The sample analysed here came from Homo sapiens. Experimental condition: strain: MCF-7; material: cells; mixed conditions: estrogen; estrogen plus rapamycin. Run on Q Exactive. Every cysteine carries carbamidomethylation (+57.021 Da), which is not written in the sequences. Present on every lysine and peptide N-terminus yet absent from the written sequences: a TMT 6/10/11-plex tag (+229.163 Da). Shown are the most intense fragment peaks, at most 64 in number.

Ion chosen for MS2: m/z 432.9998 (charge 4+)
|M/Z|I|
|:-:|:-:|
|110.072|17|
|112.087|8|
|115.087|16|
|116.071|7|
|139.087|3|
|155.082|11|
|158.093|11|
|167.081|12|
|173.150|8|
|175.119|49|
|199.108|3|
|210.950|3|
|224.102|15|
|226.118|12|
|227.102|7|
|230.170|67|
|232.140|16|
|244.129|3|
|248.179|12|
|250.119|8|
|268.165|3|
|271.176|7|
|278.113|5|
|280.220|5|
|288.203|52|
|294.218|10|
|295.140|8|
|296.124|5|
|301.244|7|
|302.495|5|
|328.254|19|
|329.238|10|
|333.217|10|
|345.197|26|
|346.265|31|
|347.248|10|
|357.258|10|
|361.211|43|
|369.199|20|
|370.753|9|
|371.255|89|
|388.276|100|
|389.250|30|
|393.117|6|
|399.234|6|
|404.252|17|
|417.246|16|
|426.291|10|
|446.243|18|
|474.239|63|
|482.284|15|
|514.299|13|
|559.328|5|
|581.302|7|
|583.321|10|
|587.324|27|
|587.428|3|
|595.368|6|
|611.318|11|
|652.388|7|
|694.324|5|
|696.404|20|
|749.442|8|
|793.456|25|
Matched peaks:
mz,ion
112.087,immonium R-NH3
158.093,y1-NH3
175.119,y1
230.170,whole tag
271.176,y2-NH3
288.203,y2
294.218,b1^2
371.255,b3^2
399.234,y3-H2O
417.246,y3
514.299,y4
583.321,y5-H3PO4
587.428,b1
696.404,y6-H3PO4
793.456,y7-H3PO4
First choice: KPGPPLS[Phospho]PEIR (near certain)
PTMs: phosphorylation on S7 | Elemental formula: C70[13C]8H132N17[15N]2O22P | Calculated mass: 1727.9741 Da | Share of listed intensity explained: 35% | Cleavages seen: 6 of 10 | From protein: Chromosome alignment-maintaining phosphoprotein 1 (CHAMP1, Q96JM3) | Residues: 421-431 | Taxon: Homo sapiens | Order not shown by the fragments: P2-G3, P4-S7